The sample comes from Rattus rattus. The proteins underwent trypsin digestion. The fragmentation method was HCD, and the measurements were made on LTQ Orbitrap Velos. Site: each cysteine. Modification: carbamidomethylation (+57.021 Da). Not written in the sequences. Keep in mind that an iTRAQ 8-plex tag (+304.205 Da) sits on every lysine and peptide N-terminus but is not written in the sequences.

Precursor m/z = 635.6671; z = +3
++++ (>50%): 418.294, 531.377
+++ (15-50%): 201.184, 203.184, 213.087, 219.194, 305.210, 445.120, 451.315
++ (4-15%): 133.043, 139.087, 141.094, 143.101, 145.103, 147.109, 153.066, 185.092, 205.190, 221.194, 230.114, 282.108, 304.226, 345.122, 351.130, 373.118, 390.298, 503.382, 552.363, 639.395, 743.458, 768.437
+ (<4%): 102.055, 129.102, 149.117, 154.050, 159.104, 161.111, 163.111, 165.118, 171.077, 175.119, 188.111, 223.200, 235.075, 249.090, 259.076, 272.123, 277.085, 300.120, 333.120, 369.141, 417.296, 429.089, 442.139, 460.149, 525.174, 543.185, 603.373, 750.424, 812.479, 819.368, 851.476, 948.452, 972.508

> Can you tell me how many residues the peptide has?
11 amino acid residues.

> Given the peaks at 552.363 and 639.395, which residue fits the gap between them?
Measured gap 87.032 versus residue mass 87.032: a match to serine (S).

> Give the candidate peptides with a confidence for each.
IIPDCSM(ox)ESTK 0.99

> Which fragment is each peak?
imm. E at 102.06 | imm. C(cam) at 133.04 | int PD-CO at 185.09 | int PD at 213.09 | int SM(ox) at 235.08 | int M(ox)E-CO at 249.09 | int M(ox)E-H2O at 259.08 | int M(ox)E at 277.09 | tag ion at 305.21 | int PDC at 373.12 | a1 at 390.30 | b1 at 418.29 | y1 at 451.32 | int PDCS at 460.15 | a2 at 503.38 | b2 at 531.38 | y2 at 552.36 | y3 at 639.40 | b4 at 743.46 | y4-H2O at 750.42 | y4 at 768.44 | y5-CH4SO at 851.48 | b6-H2O at 972.51

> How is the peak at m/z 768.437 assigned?
m/z 768.437 is identified as y4, representing the last 4 residues (ESTK), charge 1+.